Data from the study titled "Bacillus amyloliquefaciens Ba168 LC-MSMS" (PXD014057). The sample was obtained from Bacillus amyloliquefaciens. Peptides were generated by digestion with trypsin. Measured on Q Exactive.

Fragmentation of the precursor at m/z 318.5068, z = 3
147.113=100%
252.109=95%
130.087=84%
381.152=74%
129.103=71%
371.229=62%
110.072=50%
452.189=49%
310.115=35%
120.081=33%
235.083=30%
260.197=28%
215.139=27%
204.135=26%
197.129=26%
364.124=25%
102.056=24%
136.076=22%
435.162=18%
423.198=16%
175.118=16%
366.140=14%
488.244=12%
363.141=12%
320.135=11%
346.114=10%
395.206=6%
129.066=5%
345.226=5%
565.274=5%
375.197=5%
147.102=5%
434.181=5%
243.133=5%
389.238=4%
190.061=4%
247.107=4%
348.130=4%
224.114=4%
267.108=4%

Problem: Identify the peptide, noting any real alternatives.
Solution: NHEALEIK (almost certain)

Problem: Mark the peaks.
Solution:
| m/z | ion |
|---|---|
| 102.056 | immonium E |
| 110.072 | immonium H |
| 129.103 | y1-18 |
| 130.087 | y1-17 |
| 147.113 | y1 |
| 215.139 | int. LE-28 |
| 224.114 | a2 |
| 235.083 | b2-17 |
| 243.133 | int. LE |
| 252.109 | b2 |
| 260.197 | y2 |
| 267.108 | int. HE |
| 363.141 | b3-18 |
| 364.124 | b3-17 |
| 371.229 | y3-18 |
| 381.152 | b3 |
| 389.238 | y3 |
| 434.181 | b4-18 |
| 435.162 | b4-17 |
| 452.189 | b4 |
| 565.274 | b5 |

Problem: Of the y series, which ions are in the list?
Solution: y1, y2 and y3.

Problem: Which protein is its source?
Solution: Large ribosomal subunit protein uL10 (rplJ, A0AAP7N498), residues 102 to 109.

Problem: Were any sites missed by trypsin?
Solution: No site was missed.